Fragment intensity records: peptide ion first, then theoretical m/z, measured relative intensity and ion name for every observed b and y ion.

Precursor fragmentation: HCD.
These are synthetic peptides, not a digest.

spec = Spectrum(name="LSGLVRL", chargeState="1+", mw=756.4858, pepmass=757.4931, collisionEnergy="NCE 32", peaks=[(644.409, 100, "y6"), (626.398, 16, "b6"), (557.377, 2, "y5"), (470.297, 5, "b5"), (387.271, 2, "y3"), (371.229, 11, "b4"), (288.203, 3, "y2"), (258.145, 10, "b3")])

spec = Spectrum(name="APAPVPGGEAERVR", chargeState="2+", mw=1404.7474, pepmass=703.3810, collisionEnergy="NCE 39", peaks=[(1237.665, 8, "y12"), (1166.628, 14, "y11"), (1132.575, 3, "b12"), (1069.575, 5, "y10"), (970.506, 61, "y9"), (873.454, 6, "y8"), (816.432, 3, "y7"), (667.862, 10, "y13 2+"), (630.368, 7, "y5"), (619.336, 7, "y12 2+"), (583.817, 31, "y11 2+"), (559.331, 2, "y4"), (535.291, 6, "y10 2+"), (485.757, 100, "y9 2+"), (437.230, 2, "y8 2+"), (436.255, 6, "b5"), (430.288, 9, "y3"), (408.720, 1, "y7 2+"), (337.187, 17, "b4"), (274.187, 6, "y2"), (240.134, 22, "b3"), (175.119, 17, "y1"), (169.097, 66, "b2")])

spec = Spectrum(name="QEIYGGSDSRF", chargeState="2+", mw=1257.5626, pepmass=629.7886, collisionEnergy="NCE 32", peaks=[(1130.511, 5, "y10"), (1001.469, 40, "y9"), (888.385, 89, "y8"), (725.321, 100, "y7"), (668.300, 24, "y6"), (611.278, 6, "y5"), (547.249, 9, "b10 2+"), (524.246, 5, "y4"), (444.696, 4, "y8 2+"), (409.219, 52, "y3"), (371.193, 18, "b3"), (322.187, 2, "y2"), (258.108, 41, "b2"), (166.086, 2, "y1")])

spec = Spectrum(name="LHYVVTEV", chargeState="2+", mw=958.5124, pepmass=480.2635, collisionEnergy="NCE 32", peaks=[(842.441, 8, "b7"), (713.398, 14, "b6"), (612.350, 33, "b5"), (513.282, 65, "b4"), (414.214, 100, "b3"), (357.203, 3, "b6 2+"), (348.177, 2, "y3"), (251.150, 70, "b2"), (247.129, 4, "y2"), (118.086, 64, "y1")])

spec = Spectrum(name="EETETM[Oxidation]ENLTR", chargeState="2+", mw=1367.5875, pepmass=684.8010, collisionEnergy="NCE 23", peaks=[(1194.483, 2, "b10"), (1110.510, 51, "y9"), (1093.435, 6, "b9"), (1009.462, 30, "y8"), (980.351, 2, "b8"), (880.419, 100, "y7"), (866.308, 4, "b7"), (779.372, 54, "y6"), (737.266, 3, "b6"), (632.336, 50, "y5"), (620.280, 4, "y10 2+"), (590.230, 6, "b5"), (555.758, 83, "y9 2+"), (505.235, 10, "y8 2+"), (503.294, 33, "y4"), (489.183, 9, "b4"), (440.713, 22, "y7 2+"), (390.189, 2, "y6 2+"), (389.251, 24, "y3"), (360.140, 11, "b3"), (276.167, 49, "y2"), (259.092, 35, "b2"), (175.119, 21, "y1")])

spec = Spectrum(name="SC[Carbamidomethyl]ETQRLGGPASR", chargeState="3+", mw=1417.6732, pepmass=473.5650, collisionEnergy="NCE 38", peaks=[(666.328, 16, "y12 2+"), (657.368, 23, "y7"), (586.313, 100, "y11 2+"), (544.284, 36, "y6"), (521.791, 69, "y10 2+"), (487.262, 14, "y5"), (471.267, 17, "y9 2+"), (430.241, 10, "y4"), (407.238, 12, "y8 2+"), (333.188, 6, "y3"), (262.151, 4, "y2"), (248.070, 16, "b2"), (215.624, 7, "y4 2+"), (175.119, 22, "y1")])